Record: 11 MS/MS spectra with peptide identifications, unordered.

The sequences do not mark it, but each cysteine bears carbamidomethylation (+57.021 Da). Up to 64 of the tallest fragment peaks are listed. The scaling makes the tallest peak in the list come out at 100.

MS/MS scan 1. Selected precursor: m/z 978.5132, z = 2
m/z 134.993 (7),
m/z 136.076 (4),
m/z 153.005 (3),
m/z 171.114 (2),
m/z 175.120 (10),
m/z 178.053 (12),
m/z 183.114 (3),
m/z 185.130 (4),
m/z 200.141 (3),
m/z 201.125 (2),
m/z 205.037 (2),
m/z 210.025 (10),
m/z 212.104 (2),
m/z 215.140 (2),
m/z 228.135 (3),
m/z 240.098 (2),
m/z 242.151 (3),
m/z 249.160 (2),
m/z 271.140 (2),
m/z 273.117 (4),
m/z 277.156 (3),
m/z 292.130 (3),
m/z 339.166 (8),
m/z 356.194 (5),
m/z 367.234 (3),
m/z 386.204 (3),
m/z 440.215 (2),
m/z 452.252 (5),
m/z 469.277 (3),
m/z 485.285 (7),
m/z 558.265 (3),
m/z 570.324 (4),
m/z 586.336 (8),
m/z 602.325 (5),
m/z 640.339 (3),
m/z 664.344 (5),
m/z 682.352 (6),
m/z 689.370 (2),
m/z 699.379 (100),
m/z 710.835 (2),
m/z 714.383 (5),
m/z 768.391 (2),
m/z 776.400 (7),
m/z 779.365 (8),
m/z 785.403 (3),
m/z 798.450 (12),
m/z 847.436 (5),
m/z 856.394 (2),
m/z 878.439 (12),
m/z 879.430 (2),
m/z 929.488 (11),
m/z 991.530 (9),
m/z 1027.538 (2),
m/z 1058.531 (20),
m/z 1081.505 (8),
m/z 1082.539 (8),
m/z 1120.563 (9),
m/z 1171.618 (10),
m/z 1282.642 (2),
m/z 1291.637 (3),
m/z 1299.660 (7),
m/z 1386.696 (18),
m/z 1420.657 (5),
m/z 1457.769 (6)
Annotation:
175.120  y1
602.325  y6
699.379  y7
798.450  y8
929.488  y9
1058.531  y10
1171.618  y11
1299.660  y12
1386.696  y13
1457.769  y14
185.130  b2
570.324  b6
785.403  b8
1027.538  b10
682.352  y7-NH3
1282.642  y12-NH3
367.234  b4-H2O
640.339  b7-NH3
768.391  b8-NH3
183.114  LS-H2O internal
201.125  LS internal
242.151  QL internal
273.117  SNA internal
386.204  LSNA internal
Assignment: ALLSNASQLEMVPPSATAR (firm)
Molecular formula: C83H142N24O28S
Intensity explained: 55%
Backbone bonds with an ion: 11 of 18
Organism: Saccharomyces cerevisiae

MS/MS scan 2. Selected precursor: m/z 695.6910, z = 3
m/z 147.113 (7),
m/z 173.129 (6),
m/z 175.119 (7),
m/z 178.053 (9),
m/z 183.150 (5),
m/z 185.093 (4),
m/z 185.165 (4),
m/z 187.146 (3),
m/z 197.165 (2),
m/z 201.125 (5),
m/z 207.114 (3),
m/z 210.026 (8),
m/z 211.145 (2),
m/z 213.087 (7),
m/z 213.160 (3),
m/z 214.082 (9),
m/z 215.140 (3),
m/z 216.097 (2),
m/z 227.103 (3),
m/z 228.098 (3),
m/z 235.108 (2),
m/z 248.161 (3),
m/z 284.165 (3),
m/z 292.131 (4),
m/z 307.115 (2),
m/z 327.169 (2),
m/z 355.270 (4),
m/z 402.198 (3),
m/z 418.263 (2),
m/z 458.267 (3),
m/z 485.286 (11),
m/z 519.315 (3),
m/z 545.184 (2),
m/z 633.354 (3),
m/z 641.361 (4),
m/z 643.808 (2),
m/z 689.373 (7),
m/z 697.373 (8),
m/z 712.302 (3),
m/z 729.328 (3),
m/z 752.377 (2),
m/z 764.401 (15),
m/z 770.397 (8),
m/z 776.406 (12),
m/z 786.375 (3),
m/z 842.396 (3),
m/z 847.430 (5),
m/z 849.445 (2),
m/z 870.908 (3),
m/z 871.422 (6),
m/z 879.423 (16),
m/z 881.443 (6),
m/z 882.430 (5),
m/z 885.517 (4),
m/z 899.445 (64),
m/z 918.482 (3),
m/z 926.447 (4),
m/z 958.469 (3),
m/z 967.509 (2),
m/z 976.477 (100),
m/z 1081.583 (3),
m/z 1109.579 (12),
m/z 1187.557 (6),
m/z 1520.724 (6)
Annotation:
147.113  y1
248.161  y2
418.263  y4
519.315  y5
633.354  y6
764.401  y7
879.423  y8
976.477  y9
355.270  b3
641.361  b6
770.397  b7
899.445  b8
1109.579  b10
201.125  y4-NH3++
958.469  y9-H2O
881.443  b8-H2O
882.430  b8-NH3
1081.583  a10
183.150  PL-CO internal
185.093  PD-CO internal
187.146  IT-CO internal
211.145  PL internal
213.087  PD internal
215.140  IT internal
216.097  NT internal
227.103  EP internal
Assignment: KLLNGDEEPLPDMNTGITK (firm)
Molecular formula: C89H149N23O32S
Intensity explained: 63%
Backbone bonds with an ion: 12 of 18
Organism: Saccharomyces cerevisiae

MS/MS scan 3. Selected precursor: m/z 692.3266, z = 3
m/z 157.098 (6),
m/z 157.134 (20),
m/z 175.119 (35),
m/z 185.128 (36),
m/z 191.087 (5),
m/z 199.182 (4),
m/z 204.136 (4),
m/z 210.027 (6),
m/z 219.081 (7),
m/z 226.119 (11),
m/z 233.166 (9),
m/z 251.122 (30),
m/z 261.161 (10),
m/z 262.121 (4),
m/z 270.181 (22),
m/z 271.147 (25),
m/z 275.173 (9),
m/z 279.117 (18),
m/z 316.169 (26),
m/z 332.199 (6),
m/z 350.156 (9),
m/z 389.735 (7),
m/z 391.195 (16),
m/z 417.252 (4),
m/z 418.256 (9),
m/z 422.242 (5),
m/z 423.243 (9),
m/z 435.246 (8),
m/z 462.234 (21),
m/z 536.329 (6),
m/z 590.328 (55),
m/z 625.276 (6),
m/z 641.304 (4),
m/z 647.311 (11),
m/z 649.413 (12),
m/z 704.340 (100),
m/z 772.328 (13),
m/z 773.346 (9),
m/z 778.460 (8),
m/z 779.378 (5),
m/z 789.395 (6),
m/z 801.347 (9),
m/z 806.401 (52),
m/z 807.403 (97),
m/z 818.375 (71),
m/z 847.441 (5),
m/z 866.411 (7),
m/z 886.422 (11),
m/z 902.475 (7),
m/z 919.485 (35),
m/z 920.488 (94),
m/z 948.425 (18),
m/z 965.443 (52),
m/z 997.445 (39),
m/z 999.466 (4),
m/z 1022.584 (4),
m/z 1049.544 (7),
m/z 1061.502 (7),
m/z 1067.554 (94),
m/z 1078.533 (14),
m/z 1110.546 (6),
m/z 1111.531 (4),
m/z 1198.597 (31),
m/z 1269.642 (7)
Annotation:
175.119  y1
391.195  y3
462.234  y4
647.311  y6
704.340  y7
818.375  y8
965.443  y9
1078.533  y10
219.081  b2
625.276  b5
772.328  b6
997.445  b8
1110.546  b9
801.347  y8-NH3
948.425  y9-NH3
1061.502  y10-NH3
191.087  a2
Assignment: MSYKDFPQLFNGGQATDR (firm)
Molecular formula: C91H135N25O29S
Intensity explained: 33%
Backbone bonds with an ion: 11 of 17
Organism: Saccharomyces cerevisiae

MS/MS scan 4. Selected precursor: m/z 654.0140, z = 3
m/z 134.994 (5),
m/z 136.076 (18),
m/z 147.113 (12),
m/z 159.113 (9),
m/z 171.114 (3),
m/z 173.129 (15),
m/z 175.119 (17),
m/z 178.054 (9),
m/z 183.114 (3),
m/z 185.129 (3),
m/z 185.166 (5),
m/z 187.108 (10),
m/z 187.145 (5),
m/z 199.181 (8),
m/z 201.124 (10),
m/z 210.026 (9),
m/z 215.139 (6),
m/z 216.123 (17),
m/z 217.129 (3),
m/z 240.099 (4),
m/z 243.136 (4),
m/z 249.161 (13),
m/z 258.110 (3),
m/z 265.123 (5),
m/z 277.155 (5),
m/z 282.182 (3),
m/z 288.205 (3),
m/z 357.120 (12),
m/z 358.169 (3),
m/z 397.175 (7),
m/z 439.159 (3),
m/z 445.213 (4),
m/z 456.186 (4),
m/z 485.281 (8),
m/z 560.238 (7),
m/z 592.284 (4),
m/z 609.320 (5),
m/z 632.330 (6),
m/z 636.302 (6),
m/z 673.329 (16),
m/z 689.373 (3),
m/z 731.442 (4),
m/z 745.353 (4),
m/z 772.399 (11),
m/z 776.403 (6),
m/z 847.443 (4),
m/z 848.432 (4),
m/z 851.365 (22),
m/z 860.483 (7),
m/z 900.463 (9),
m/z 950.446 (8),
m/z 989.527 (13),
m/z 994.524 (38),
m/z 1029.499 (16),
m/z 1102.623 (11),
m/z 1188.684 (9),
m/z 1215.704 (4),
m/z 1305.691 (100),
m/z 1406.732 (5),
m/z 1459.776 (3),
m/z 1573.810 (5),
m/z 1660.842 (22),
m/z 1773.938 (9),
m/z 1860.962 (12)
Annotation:
147.113  y1
731.442  y6
860.483  y7
989.527  y8
1102.623  y9
1215.704  y10
1459.776  y12
1573.810  y13
1660.842  y14
1773.938  y15
1860.962  y16
187.108  b2
282.182  b3-H2O
159.113  a2
Assignment: VSLSNDELLEEKQNTIK (firm)
Molecular formula: C83H142N22O32
Intensity explained: 20%
Backbone bonds with an ion: 11 of 16
Organism: Saccharomyces cerevisiae

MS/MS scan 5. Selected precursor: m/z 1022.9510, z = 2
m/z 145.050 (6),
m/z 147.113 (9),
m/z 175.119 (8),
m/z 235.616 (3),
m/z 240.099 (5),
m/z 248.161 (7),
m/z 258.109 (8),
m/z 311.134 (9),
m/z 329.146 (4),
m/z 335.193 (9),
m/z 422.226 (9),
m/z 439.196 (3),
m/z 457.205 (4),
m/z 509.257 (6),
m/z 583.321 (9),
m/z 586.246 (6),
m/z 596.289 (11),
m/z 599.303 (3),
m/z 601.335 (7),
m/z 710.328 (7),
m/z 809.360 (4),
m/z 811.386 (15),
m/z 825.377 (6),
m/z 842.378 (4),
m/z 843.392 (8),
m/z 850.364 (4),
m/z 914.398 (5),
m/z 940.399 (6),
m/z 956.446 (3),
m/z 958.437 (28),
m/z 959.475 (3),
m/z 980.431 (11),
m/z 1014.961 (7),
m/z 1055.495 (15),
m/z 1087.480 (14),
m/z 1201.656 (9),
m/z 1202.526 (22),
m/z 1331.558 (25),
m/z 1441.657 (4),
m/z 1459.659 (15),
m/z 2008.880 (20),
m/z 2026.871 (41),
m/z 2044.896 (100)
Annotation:
147.113  y1
248.161  y2
335.193  y3
422.226  y4
509.257  y5
596.289  y6
710.328  y7
811.386  y8
958.437  y9
1087.480  y10
1202.526  y11
1331.558  y12
1459.659  y13
329.146  b3
457.205  b4
586.246  b5
843.392  b7
1441.657  y13-H2O
850.364  y15-NH3++
914.398  y16-NH3++
311.134  b3-H2O
439.196  b4-H2O
825.377  b7-H2O
940.399  b8-H2O
2044.896  precursor
240.099  QE-H2O internal
258.109  QE internal
Assignment: EAQQEKEDEFTNSSSSTK (good)
Molecular formula: C82H129N23O38
Intensity explained: 70%
Backbone bonds with an ion: 15 of 17
Organism: Saccharomyces cerevisiae

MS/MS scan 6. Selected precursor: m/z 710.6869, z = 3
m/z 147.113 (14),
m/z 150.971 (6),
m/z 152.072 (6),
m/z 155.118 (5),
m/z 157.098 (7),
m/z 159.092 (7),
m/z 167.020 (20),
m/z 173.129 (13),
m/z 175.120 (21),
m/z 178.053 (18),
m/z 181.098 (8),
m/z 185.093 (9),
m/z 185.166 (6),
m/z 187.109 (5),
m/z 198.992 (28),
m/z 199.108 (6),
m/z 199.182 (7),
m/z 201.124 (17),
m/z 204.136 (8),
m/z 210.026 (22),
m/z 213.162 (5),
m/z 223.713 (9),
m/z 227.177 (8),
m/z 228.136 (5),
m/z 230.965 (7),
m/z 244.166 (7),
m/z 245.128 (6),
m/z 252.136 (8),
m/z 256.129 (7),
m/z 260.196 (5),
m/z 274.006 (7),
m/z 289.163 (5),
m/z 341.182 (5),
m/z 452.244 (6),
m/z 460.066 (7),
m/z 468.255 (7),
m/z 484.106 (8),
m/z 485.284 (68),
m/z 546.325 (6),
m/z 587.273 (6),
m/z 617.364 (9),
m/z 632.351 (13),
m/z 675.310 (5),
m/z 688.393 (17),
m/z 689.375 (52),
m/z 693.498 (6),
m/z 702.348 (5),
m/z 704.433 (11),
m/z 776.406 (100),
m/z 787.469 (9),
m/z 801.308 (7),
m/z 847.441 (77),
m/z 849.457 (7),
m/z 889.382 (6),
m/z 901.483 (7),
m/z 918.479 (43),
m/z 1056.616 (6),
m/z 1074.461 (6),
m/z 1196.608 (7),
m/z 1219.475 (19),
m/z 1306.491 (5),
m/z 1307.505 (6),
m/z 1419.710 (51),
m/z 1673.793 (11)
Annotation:
147.113  y1
204.136  y2
546.325  y6
617.364  y7
688.393  y8
787.469  y9
1056.616  y12
1074.461  b10
187.109  y2-NH3
185.093  b2-H2O
256.129  b3-H2O
Assignment: TTAPEMEQADPTAVAAAASIGK (good)
Molecular formula: C89H148N24O34S
Intensity explained: 11%
Backbone bonds with an ion: 7 of 21
Organism: Saccharomyces cerevisiae

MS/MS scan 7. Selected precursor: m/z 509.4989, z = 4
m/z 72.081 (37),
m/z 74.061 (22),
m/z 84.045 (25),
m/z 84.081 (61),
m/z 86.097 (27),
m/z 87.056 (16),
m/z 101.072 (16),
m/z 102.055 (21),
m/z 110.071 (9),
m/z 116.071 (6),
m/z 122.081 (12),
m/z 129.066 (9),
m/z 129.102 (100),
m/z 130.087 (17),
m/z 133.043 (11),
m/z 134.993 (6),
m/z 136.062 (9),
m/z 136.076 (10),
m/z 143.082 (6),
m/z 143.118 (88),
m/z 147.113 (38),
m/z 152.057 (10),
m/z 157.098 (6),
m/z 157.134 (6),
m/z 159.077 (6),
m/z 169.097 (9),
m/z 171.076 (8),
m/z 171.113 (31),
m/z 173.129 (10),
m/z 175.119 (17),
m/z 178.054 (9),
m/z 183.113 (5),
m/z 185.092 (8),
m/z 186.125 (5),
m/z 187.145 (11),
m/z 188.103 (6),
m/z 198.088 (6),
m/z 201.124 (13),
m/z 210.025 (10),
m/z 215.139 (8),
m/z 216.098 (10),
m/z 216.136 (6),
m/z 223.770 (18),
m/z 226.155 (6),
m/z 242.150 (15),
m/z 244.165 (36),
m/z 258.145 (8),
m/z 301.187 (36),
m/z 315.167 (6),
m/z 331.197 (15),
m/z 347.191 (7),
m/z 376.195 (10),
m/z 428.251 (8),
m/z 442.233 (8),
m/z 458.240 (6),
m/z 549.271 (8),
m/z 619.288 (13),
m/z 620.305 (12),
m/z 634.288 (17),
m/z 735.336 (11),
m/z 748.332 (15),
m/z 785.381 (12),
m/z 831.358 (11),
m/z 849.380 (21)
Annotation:
147.113  y1
74.061  y1++
244.165  y2
331.197  y3
619.288  y5
748.332  y6
849.380  y7
186.125  b2
315.167  b3
428.251  b4
129.102  y1-H2O
130.087  y1-NH3
226.155  y2-H2O
157.098  y3-H2O++
442.233  y4-NH3
169.097  b2-NH3
84.045  E-H2O immonium
84.081  K-NH3 immonium
86.097  L/I immonium
87.056  N immonium
101.072  Q immonium
102.055  E immonium
133.043  C(cam) immonium
Assignment: KGEIKPSSGTNSTECQSPK (firm)
Molecular formula: C82H139N25O33S
Intensity explained: 48%
Backbone bonds with an ion: 9 of 18
Organism: Saccharomyces cerevisiae

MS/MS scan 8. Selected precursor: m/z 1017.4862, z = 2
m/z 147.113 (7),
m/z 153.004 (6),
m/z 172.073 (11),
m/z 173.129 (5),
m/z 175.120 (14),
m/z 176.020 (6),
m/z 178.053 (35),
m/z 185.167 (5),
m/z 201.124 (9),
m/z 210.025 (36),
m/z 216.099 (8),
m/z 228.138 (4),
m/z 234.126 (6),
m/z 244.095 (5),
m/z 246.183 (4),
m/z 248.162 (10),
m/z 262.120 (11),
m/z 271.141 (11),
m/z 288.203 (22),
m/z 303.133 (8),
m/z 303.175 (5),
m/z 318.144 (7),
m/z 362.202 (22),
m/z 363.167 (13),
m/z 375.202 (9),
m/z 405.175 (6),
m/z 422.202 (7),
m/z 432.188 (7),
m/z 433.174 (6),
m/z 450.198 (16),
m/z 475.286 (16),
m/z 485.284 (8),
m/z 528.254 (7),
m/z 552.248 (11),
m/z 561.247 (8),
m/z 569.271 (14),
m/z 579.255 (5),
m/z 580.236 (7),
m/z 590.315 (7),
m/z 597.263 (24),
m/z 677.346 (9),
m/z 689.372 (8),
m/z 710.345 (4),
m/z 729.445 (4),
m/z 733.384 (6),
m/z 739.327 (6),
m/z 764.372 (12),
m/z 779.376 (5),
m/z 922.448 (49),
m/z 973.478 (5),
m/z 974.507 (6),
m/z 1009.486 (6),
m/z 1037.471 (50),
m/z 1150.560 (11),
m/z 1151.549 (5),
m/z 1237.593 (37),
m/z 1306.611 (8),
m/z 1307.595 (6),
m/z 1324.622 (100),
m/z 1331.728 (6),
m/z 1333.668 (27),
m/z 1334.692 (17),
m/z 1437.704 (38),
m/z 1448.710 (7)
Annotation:
147.113  y1
248.162  y2
362.202  y3
475.286  y4
590.315  y5
677.346  y6
764.372  y7
922.448  y9
1037.471  y10
1150.560  y11
1237.593  y12
1324.622  y13
1437.704  y14
450.198  b4
597.263  b5
710.345  b6
1306.611  y13-H2O
1307.595  y13-NH3
318.144  b3-H2O
432.188  b4-H2O
433.174  b4-NH3
579.255  b5-H2O
580.236  b5-NH3
779.376  b7-H2O
1151.549  b11-H2O
422.202  a4
569.271  a5
173.129  IS-CO internal
201.124  IS internal
216.099  TN internal
234.126  NF-CO internal
262.120  NF internal
363.167  TNF internal
375.202  NFI internal
Assignment: FSTNFISSIDGTSSDINTK (firm)
Molecular formula: C87H136N22O34
Intensity explained: 64%
Backbone bonds with an ion: 14 of 18
Organism: Saccharomyces cerevisiae

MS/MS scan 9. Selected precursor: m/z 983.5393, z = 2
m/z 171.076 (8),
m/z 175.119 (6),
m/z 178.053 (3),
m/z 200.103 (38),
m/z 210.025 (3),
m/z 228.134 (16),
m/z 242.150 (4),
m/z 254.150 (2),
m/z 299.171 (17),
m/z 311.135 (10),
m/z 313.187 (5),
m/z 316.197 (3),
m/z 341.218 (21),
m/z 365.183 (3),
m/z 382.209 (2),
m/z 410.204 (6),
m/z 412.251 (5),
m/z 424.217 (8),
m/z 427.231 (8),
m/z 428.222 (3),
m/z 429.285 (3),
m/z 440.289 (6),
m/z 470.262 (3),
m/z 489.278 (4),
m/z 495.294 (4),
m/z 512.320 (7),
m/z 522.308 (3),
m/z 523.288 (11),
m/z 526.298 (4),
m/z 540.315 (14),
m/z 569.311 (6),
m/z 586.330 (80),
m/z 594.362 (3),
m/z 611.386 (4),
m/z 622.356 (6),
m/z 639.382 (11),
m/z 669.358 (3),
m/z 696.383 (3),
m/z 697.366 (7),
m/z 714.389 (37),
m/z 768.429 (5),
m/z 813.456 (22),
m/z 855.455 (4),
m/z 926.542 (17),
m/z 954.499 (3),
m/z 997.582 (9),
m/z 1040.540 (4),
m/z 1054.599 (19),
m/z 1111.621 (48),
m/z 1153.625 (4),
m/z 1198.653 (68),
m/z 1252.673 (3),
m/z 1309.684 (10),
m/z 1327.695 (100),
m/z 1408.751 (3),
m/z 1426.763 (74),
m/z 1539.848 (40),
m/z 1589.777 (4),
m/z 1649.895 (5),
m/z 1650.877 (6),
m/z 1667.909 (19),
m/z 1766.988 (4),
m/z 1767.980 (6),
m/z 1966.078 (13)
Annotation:
341.218  y3
813.456  y8
1054.599  y11
1111.621  y12
1198.653  y13
1408.751  b15-NH3
200.103  AAG internal
228.134  GVA internal
242.150  LAG internal
Assignment: RRVLAGDSGVAAGQSISPPK (good)
Molecular formula: C83H144N28O27
Intensity explained: 27%
Backbone bonds with an ion: 5 of 19
Organism: Chlamydomonas reinhardtii

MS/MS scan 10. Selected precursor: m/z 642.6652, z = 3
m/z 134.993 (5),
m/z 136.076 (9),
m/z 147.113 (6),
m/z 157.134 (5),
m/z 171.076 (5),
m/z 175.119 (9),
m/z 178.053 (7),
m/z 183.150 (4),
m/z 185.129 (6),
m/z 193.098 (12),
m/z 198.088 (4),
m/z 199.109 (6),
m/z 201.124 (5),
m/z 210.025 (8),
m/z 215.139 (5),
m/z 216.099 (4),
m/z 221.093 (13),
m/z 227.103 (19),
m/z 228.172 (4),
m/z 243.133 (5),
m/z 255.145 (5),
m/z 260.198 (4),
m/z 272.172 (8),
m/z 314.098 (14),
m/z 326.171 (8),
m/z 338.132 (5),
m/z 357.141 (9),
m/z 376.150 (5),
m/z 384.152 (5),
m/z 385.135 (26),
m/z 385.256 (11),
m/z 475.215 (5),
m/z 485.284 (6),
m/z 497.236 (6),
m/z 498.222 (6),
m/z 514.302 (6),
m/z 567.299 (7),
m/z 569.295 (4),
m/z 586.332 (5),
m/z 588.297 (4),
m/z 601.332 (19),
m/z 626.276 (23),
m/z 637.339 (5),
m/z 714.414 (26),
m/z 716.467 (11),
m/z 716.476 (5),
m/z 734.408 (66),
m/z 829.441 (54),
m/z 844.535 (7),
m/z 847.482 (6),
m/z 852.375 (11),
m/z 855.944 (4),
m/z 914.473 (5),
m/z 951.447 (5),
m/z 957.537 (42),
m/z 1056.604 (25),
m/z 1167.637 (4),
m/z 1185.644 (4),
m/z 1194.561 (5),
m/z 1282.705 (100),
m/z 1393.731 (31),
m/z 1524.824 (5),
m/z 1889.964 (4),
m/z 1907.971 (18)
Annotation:
175.119  y1
272.172  y2
385.256  y3
514.302  y4
601.332  y5
714.414  y6
829.441  y7
957.537  y8
1056.604  y9
1185.644  y10
1282.705  y11
1524.824  y13
855.944  y15++
216.099  b2
255.145  y2-NH3
1167.637  y10-H2O
1393.731  y12-H2O
198.088  b2-H2O
314.098  b3-NH3
384.152  b4-H2O
385.135  b4-NH3
497.236  b5-H2O
498.222  b5-NH3
626.276  b6-H2O
852.375  b8-H2O
951.447  b9-H2O
1194.561  b11-H2O
157.134  AL-CO internal
185.129  AL internal
199.109  EP-CO internal
201.124  LS internal
215.139  LE-CO internal
227.103  EP internal
228.172  VK internal
243.133  LE internal
326.171  PEV internal
569.295  PEVKD internal
Assignment: QSDALEPEVKDLSELPR (firm)
Molecular formula: C82H136N22O31
Intensity explained: 68%
Backbone bonds with an ion: 13 of 16
Organism: Saccharomyces cerevisiae

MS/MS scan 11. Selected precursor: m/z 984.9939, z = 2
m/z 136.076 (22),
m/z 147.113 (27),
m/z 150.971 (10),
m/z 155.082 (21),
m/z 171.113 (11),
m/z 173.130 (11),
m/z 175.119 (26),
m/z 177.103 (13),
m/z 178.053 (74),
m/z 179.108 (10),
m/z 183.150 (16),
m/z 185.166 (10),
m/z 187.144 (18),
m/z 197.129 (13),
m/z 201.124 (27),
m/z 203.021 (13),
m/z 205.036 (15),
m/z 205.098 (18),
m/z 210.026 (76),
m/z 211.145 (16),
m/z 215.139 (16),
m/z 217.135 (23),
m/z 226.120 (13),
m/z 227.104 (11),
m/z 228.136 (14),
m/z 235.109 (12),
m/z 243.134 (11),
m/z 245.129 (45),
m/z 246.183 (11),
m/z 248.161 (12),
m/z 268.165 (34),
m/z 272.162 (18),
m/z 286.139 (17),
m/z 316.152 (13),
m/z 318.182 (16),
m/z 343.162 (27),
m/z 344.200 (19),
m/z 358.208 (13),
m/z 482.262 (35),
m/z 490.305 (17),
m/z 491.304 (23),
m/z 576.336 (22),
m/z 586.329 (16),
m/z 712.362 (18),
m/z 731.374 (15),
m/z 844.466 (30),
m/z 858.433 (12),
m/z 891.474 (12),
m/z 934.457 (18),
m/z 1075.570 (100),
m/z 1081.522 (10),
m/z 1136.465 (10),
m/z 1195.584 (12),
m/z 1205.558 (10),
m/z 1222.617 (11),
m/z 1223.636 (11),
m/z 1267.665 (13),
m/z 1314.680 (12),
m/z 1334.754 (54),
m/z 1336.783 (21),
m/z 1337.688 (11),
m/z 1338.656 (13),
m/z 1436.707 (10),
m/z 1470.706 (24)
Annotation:
147.113  y1
934.457  y8
1081.522  y9
1470.706  y12
215.139  b2
197.129  b2-H2O
482.262  b5-NH3
187.144  a2
Assignment: TLNGLFELFNQLSSEEK (good)
Molecular formula: C88H137N21O30
Intensity explained: 12%
Backbone bonds with an ion: 5 of 16
Organism: Saccharomyces cerevisiae

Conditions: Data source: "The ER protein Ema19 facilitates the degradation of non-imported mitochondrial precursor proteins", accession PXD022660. Species listed for the study: Chlamydomonas reinhardtii and Saccharomyces cerevisiae. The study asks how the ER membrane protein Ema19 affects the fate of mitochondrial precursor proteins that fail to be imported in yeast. Yeast grown in full glucose medium, glass-bead lysis, GFP-Trap pull-down, on-bead trypsin digest, C18 stage tips; 30 cm C18 column, 90 min gradient, Q Exactive HF, data-dependent top15 HCD. Enzyme used for proteolysis: trypsin. Data acquired on Q Exactive HF. Multiply charged fragments may be listed at their singly charged m/z, since the data were charge-deconvoluted.